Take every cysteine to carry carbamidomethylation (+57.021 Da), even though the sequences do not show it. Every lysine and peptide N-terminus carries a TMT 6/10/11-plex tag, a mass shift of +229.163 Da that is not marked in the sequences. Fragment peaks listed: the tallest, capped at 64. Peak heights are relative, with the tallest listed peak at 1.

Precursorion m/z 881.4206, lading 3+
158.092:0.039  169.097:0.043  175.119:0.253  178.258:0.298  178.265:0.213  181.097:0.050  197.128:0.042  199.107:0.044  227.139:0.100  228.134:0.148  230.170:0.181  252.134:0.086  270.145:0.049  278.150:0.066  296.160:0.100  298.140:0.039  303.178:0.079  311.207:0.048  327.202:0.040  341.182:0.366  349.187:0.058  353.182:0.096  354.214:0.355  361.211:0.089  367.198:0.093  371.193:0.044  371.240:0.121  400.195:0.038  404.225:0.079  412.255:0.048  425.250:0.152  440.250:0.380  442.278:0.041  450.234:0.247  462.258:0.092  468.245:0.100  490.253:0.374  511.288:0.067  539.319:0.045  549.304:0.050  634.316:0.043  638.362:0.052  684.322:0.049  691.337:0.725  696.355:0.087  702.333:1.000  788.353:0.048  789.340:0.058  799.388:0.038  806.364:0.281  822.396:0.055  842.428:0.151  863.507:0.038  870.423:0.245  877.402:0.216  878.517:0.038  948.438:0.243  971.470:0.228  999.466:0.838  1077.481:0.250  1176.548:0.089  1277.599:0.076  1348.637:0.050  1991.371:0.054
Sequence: MEPDPAEPPTATVEAAN[Deamidated]GTEQTR (prob. 0.99)
Calculated mass: 2641.2380 Da; Matched intensity: 66%; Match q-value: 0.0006; Precursor neutral mass: 2641.240 Da; Residues the ladder does not order: P3-D4, P8-T10, T19-E20, Q21-T22
Peak assignments: {"b4": 702.33, "b7": 999.47, "y6": 691.34, "b2": 490.25, "y7": 806.36, "y1": 175.12, "y10": 1077.48, "b6": 870.42, "y9": 948.44, "a7": 971.47, "y8": 877.40, "cleaved tag": 230.17, "a6": 842.43, "internal-PPTAT": 468.25, "internal-PPT": 296.16, "internal-PPTA": 367.20, "a2": 462.26, "b1": 361.21, "y11": 1176.55, "internal-PTA-18": 252.13, "y3": 404.23, "y12": 1277.60, "internal-PPT-18": 278.15, "y7-17": 789.34, "y16^2": 822.40, "internal-PT-18": 181.10, "y13": 1348.64, "internal-PTA": 270.15, "b4-18": 684.32, "y7-18": 788.35, "internal-PTAT": 371.19, "internal-PT": 199.11, "y5": 634.32, "internal-PA": 169.10, "y1-17": 158.09, "internal-PAE": 298.14, "b5": 799.39}

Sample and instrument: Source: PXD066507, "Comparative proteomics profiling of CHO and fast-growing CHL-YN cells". Origin (species): Cricetulus griseus. The study compares the proteomes of antibody-producing Chinese hamster lung (CHL-YN) cells, antibody-producing CHO-K1 cells and Chinese hamster lung tissue. The aim is to find which features of the fast-growing CHL-YN host come from the tissue and which are unique to the cell line. Biological triplicates of each group were TMT10plex-labelled, pooled and fractionated into 24 fractions, so each run holds all groups. Enzymatic digestion was performed using trypsin. Instrument and fragmentation method: Orbitrap Fusion Lumos, HCD.